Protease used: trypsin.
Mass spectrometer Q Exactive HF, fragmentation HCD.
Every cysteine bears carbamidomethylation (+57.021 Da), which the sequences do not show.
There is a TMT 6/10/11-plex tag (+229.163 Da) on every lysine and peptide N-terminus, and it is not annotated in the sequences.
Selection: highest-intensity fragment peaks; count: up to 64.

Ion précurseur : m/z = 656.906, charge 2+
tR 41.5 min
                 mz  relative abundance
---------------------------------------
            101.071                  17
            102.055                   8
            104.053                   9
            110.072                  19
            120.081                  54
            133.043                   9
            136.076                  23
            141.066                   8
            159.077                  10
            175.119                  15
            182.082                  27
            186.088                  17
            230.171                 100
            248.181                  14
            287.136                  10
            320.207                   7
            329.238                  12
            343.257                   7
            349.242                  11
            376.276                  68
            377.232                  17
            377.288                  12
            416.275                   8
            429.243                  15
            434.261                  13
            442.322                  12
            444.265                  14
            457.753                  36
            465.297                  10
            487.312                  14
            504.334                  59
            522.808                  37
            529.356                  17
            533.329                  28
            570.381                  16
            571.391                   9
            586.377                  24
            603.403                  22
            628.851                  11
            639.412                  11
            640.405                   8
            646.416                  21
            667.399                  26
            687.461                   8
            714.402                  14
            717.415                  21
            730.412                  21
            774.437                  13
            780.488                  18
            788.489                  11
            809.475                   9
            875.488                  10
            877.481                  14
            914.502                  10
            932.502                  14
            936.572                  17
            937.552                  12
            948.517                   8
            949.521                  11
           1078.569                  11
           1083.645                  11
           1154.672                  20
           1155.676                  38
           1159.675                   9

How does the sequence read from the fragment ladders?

Precursor m/z = 656.906, charge = 2+, neutral mass = 1311.797 Da.

y-ion series, C-terminus onward, starting at 19.018 (water plus a proton):
y1 376.276: +357.258 = K(+229.16)
y2 504.334: +128.058 = Q
y3 667.399: +163.065 = Y
y4 780.488: +113.089 = L/I
y(n) 936.572: +156.084 = perhaps R, or G + V (order unknown)
What is left from the last y ion to MH+: 376.23 = F with the terminal +229.16

b ions in order from the N-terminus, measured from a proton (1.007):
b2 434.261: +433.254 = perhaps F + G, after taking off the terminal +229.16 (order unknown)
b3 533.329: +99.068 = V
b4 646.416: +113.087 = L/I
b5 809.475: +163.059 = Y
Last b ion to MH+ minus water: 485.32 = perhaps K(+229.16) + Q (order unknown)

b 434.261 plus y 936.572 differs from the neutral mass plus two protons by 57.02 = G

Peptide matched to the spectrum: FGVIYQK, computed mass 1311.796 Da. Telling L from I takes more than these masses.

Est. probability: 99%
Marked peaks: 230.171 intact tag; 376.276 y1; 504.334 y2; 120.081 imm(F); 533.329 b3; 667.399 y3; 136.076 imm(Y); 646.416 b4; 780.488 y4; 936.572 y6; 101.071 imm(Q); 487.312 y2-NH3; 434.261 b2; 349.242 a1; 809.475 b5